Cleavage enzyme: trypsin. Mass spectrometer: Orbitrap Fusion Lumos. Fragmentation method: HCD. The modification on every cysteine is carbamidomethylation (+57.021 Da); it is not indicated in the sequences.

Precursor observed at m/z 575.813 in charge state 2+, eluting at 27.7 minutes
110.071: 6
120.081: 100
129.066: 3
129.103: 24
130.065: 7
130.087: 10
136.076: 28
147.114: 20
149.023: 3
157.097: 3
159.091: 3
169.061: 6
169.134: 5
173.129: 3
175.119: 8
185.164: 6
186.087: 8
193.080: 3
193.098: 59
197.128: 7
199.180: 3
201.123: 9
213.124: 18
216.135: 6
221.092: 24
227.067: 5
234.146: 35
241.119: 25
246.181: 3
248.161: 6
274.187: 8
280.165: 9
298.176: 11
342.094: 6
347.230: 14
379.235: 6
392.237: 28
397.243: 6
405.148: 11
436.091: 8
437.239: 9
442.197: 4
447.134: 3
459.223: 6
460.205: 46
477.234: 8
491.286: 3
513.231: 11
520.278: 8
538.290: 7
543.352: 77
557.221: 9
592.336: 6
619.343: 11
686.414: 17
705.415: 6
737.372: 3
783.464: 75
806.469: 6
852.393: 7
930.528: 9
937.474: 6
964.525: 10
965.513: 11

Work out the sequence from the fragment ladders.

The neutral mass of the precursor (m/z 575.813, 2+) is 1149.611 Da.

The y series is read from the C-terminus and starts from water plus a proton (19.018):
y1 147.114: +128.096 = K
y2 246.181: +99.067 = V
y3 347.230: +101.049 = T
y5 543.352: +196.122 = a gap consistent with P + V
y6 686.414: +143.062 = E(+14.02)
y7 783.464: +97.050 = P
y8 930.528: +147.064 = F
Spacing between the final y ion and MH+: 220.09 = a gap consistent with G + Y

From these steps alone: [220.09 Da]FPE(+14.02)[196.122 Da]TVK.

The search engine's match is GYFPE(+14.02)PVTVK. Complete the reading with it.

220.09: GY, 220.085 by calculation
196.122: PV, 196.121 by calculation
Its calculated mass is 1149.607 Da, and the precursor gives 1149.611.

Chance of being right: 0.90
Labelled peaks:
y_1 147.114
y_2 246.181
y_3 347.230
y_5 543.352
y_6 686.414
y_7 783.464
y_7^2+ 392.237
y_8 930.528
b_2 221.092
y_1-H2O 129.103
y_1-NH3 130.087
y_9-H2O^2+ 538.290
a_2 193.098
int PV-CO 169.134
int VT-CO 173.129
int PV 197.128
int VT 201.123
int PE(+14.02)-CO 213.124
int PE(+14.02) 241.119
int PVT-H2O 280.165
int PVT 298.176
int PVTV 397.243
int PE(+14.02)PV 437.239
Imm-F 120.081
Imm-Y 136.076